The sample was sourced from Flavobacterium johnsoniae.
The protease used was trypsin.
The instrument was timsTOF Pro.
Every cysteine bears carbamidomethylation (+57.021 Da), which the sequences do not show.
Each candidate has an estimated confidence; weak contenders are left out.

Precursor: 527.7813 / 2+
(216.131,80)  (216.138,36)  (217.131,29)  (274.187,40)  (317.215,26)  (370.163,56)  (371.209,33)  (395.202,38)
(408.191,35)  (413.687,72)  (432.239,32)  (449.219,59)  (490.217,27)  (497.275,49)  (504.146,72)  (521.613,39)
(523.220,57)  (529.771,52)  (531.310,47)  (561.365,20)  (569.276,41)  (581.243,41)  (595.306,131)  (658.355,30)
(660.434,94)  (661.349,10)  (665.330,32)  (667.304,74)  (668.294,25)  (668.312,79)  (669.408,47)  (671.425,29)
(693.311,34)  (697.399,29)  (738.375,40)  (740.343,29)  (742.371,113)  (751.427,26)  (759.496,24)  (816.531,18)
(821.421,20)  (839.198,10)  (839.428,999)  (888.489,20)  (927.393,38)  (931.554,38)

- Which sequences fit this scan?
  SKPFYN[Deamidated]GLK (0.98)

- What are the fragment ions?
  {"b2": 216.131, "y3": 317.215, "y4": 432.239, "y5": 595.306, "y6": 742.371, "y7": 839.428}

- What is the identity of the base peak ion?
  The peak at m/z 839.428 is assigned to y7, which represents the last 7 residues (PFYNGLK), charge 1+.

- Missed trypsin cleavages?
  Count: 0.

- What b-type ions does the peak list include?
  b2.

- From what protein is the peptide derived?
  peptidylprolyl isomerase (ppiA, Q8KRN3), residues 73 to 81; the same sequence is also encoded elsewhere (other genes: 1).